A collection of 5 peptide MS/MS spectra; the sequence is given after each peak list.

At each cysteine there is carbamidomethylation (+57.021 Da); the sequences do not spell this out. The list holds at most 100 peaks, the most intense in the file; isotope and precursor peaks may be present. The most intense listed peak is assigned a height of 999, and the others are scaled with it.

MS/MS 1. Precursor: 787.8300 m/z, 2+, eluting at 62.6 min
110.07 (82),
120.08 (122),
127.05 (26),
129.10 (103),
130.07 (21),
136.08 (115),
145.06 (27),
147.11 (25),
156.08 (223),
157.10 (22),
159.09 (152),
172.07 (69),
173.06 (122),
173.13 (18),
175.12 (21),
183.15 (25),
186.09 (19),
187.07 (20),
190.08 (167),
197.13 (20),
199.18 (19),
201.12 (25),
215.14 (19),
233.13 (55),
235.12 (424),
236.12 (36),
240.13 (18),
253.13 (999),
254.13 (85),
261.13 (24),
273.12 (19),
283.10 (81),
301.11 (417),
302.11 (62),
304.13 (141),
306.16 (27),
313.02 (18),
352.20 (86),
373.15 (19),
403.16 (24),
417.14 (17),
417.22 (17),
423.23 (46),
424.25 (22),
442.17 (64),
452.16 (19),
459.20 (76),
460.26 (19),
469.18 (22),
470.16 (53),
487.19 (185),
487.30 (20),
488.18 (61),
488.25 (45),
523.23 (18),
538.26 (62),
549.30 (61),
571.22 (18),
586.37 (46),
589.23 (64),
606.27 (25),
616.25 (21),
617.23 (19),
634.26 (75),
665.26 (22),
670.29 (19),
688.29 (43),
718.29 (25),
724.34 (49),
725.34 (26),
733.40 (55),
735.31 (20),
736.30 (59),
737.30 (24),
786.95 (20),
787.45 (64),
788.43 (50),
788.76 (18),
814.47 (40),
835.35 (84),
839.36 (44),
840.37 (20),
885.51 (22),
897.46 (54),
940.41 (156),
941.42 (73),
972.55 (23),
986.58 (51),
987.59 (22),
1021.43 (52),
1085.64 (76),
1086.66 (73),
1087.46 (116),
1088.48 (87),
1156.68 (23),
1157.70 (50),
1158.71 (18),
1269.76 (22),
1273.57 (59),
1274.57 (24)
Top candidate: DGQWFTDWDAVPH isolated at M+1 [90%]
Cleavages seen: 11 of 12
Peak identities: immonium H 110.07; immonium F 120.08; a2 145.06; y1 156.08; immonium W 159.09; b2 173.06; internal-GQ 186.09; internal-DA 187.07; internal-VP 197.13; y2-H2O 235.12; y2-H2O iso1 236.12; y2 253.13; y2 iso1 254.13; a3 273.12; b3-H2O 283.10; b3 301.11; internal-DW 302.11; y3 352.20; internal-WDA 373.15; internal-TDW 403.16; internal-DWD 417.14; y4 423.23; a4 459.20; b4-H2O 469.18; b4-NH3 470.16; b4 487.19; y5 538.26; a5 606.27; b5-H2O 616.25; b5 634.26; b6-NH3 718.29; y6 724.34; y6 iso1 725.34; b6 735.31; y7 839.36; y7 iso1 840.37; y8 940.41; y8 iso1 941.42

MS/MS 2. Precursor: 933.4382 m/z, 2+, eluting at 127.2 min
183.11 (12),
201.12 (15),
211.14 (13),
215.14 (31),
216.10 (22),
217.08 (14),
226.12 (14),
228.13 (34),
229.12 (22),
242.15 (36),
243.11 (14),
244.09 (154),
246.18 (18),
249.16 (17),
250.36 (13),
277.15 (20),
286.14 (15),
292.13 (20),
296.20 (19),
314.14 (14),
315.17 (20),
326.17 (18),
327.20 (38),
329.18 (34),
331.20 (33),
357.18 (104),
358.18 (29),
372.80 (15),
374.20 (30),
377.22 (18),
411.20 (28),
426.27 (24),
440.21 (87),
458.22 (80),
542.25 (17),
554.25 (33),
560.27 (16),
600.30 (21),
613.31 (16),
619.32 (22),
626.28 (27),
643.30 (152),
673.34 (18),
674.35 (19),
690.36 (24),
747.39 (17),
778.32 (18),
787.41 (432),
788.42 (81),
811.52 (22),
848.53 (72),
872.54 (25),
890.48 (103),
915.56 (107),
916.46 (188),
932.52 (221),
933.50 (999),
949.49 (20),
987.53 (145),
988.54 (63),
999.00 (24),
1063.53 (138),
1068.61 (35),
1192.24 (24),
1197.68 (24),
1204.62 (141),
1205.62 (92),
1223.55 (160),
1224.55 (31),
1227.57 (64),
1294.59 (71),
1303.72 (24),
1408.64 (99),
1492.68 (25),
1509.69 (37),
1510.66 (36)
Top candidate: (+43.01)-AEITNACFEPANQMVK [99%]
Cleavages seen: 12 of 15
Peak identities: internal-IT 215.14; a2 216.10; internal-NQ 243.11; b2 244.09; y2 246.18; a3 329.18; b3 357.18; b3 iso1 358.18; y3 377.22; internal-PANQ 411.20; b4-H2O 440.21; b4 458.22; b5-H2O 554.25; y5 619.32; b6-NH3 626.28; b6 643.30; y6-NH3 673.34; y6 690.36; y7 787.41; y7 iso1 788.42; y8 916.46; y9 1063.53; y10 1223.55; y10 iso1 1224.55; y11 1294.59; y12 1408.64; y13-NH3 1492.68; y13 1509.69

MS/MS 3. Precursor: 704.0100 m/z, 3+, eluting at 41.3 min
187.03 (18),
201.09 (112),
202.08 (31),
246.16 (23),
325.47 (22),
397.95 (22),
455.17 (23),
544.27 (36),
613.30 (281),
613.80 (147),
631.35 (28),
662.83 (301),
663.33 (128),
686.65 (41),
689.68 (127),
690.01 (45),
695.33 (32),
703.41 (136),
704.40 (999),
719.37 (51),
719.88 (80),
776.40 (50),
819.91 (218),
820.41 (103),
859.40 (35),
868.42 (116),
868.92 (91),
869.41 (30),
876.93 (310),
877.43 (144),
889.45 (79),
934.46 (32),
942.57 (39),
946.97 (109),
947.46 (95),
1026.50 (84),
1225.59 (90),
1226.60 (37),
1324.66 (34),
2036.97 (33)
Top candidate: AER(+0.98)NSNLVGAAHEELQQSR [98%]
Cleavages seen: 10 of 18
Peak identities: b2 201.09; internal-NS 202.08; y11²⁺ 613.30; y11²⁺ iso1 613.80; y5 631.35; y12²⁺ 662.83; y12²⁺ iso1 663.33; y13²⁺ 719.37; y13²⁺ iso1 719.88; y14²⁺ 776.40; y15²⁺ 819.91; y15²⁺ iso1 820.41; b8-NH3 868.42; y16²⁺ 876.93; y16²⁺ iso1 877.43; y7 889.45; y17-NH3²⁺ 946.97; y17-NH3²⁺ iso1 947.46; y8 1026.50; y11 1225.59; y11 iso1 1226.60; y12 1324.66

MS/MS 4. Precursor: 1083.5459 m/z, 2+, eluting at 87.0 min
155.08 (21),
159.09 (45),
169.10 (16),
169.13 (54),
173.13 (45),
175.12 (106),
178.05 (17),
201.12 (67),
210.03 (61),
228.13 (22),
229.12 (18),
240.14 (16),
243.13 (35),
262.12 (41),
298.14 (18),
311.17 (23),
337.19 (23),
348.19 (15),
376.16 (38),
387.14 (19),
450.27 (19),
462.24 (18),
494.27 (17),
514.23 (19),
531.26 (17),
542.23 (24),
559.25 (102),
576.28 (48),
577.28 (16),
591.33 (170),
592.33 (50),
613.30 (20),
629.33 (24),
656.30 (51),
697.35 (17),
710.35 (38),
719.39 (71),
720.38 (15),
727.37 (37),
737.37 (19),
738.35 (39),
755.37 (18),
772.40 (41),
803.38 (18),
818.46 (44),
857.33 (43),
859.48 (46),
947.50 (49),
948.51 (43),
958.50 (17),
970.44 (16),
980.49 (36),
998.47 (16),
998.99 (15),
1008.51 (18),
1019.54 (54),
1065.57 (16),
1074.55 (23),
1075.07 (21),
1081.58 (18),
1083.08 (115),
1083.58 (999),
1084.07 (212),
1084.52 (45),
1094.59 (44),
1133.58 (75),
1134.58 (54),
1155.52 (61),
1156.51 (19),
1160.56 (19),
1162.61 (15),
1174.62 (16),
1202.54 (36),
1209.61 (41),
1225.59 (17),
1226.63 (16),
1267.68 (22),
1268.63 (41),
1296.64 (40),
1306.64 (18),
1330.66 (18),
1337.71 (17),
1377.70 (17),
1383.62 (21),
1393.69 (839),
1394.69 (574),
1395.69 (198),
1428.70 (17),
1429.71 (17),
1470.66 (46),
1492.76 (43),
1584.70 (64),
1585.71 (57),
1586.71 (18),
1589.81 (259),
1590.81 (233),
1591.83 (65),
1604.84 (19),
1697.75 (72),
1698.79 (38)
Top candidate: SLFNNPVPYWEVQPATFR isolated at M+1 [90%]
Cleavages seen: 14 of 17
Peak identities: immonium W 159.09; internal-PA 169.10; a2 173.13; y1 175.12; b2 201.12; internal-VQ 228.13; internal-EV 229.12; internal-FN 262.12; internal-NPV 311.17; b3 348.19; internal-FNN 376.16; b4 462.24; y4 494.27; b5-NH3 559.25; b5 576.28; b5 iso1 577.28; y5 591.33; y5 iso1 592.33; b6-NH3 656.30; y11²⁺ 697.35; y6 719.39; b7-NH3 755.37; b7 772.40; y7 818.46; y8 947.50; y8 iso1 948.51; parent-NH3²⁺ 1074.55; y9 1133.58; y9 iso1 1134.58; y10 1296.64; y11 1393.69; y11 iso1 1394.69; y11 iso2 1395.69; b12-H2O 1428.70; b12-H2O iso1 1429.71; y12 1492.76; y13 1589.81; y13 iso1 1590.81; y13 iso2 1591.83

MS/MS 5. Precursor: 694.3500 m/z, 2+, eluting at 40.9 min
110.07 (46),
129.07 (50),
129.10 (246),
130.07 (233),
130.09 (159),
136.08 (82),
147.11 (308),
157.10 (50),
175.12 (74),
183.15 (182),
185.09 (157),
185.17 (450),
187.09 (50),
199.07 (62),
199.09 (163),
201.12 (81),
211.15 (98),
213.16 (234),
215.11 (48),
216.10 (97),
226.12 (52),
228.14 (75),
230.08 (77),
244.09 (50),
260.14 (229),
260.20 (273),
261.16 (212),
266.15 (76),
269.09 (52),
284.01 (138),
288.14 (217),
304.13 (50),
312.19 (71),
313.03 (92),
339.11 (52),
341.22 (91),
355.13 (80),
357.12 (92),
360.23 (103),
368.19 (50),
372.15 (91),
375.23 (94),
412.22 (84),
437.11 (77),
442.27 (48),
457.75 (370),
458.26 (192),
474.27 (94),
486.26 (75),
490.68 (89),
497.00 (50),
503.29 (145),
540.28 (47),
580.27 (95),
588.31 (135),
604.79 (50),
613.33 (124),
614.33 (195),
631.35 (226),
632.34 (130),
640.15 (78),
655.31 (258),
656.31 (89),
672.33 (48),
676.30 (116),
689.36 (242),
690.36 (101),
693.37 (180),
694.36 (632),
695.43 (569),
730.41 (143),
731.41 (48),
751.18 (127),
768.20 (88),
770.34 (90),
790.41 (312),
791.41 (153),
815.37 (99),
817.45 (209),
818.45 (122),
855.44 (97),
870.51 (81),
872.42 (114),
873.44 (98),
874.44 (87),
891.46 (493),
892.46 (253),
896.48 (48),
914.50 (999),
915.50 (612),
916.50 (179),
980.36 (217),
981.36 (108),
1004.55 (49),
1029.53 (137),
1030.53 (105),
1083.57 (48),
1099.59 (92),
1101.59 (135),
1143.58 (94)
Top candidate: (+43.01)-NEPLTTTNNVNK [99%]
Cleavages seen: 10 of 11
Peak identities: y1-H2O 129.10; y1-NH3 130.09; y1 147.11; y2 261.16; b2-H2O 269.09; internal-PLT 312.19; y3 360.23; y4 474.27; y5 588.31; y6-NH3 672.33; y6 689.36; y7 790.41; y7 iso1 791.41; y8-H2O 873.44; y8-H2O iso1 874.44; y8 891.46; y8 iso1 892.46; y9 1004.55; y10 1101.59

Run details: The sample analysed here came from Homo sapiens. Frag. method: HCD.